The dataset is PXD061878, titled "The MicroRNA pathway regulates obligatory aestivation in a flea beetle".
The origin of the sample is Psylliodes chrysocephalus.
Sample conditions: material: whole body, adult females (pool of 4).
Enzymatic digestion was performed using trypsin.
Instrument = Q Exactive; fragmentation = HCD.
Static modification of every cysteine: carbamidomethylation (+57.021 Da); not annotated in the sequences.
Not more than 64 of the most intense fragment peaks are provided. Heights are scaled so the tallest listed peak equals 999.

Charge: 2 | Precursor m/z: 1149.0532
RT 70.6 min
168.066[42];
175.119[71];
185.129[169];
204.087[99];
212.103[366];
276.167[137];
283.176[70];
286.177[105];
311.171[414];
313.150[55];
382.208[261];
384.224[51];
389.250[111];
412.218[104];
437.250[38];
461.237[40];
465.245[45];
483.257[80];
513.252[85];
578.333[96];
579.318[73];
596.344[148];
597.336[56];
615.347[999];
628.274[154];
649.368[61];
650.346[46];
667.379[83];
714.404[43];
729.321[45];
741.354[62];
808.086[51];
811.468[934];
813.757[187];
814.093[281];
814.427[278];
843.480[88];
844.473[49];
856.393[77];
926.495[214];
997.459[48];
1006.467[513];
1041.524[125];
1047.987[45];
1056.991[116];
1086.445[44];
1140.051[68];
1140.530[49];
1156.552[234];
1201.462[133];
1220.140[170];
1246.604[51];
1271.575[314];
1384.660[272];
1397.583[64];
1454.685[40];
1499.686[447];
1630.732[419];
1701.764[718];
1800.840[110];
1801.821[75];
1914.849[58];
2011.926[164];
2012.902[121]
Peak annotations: {"175.12": "y1 +R", "276.17": "y2 +T", "389.25": "y3 +I", "615.35": "y5 +PE", "811.47": "y7 +PV", "926.50": "y8 +D", "1041.52": "y9 +D", "1156.55": "y10 +D", "1271.58": "y11 +D", "1384.66": "y12 +L", "1499.69": "y13 +D", "1630.73": "y14 +M", "1701.76": "y15 +A", "1800.84": "y16 +V", "2011.93": "y18 +PN", "1006.47": "y18++", "1056.99": "y19++ +T", "185.13": "b2 +AL", "286.18": "b3 +T", "596.34": "b6 +PNV", "667.38": "b7 +A", "597.34": "y5-H2O", "997.46": "y18-H2O++", "1047.99": "y19-H2O++", "578.33": "b6-H2O", "579.32": "b6-NH3", "649.37": "b7-H2O", "650.35": "b7-NH3", "1140.05": "p-H2O++", "1140.53": "p-NH3++", "212.10": "PN internal", "311.17": "PNV internal", "313.15": "TPN internal", "382.21": "PNVA internal", "412.22": "TPNV internal", "513.25": "PNVAM internal", "628.27": "PNVAMD internal"}
Plausible peptides:
- ALTPNVAMDLDDDDPVPEITR (0.99)
Chemical formula: C97H157N25O37S | Mass error: +1.1 ppm | Intensity explained: 78% | Bond coverage: 16 of 20 | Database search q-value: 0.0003 | Protein: vesicle-fusing ATPase (PSYICH_LOCUS3074, A0A9P0G9Y4) | Protein positions: 712-732 | Residues whose order the peaks leave open: A1-L2, P4-N5, P15-V16, P17-E18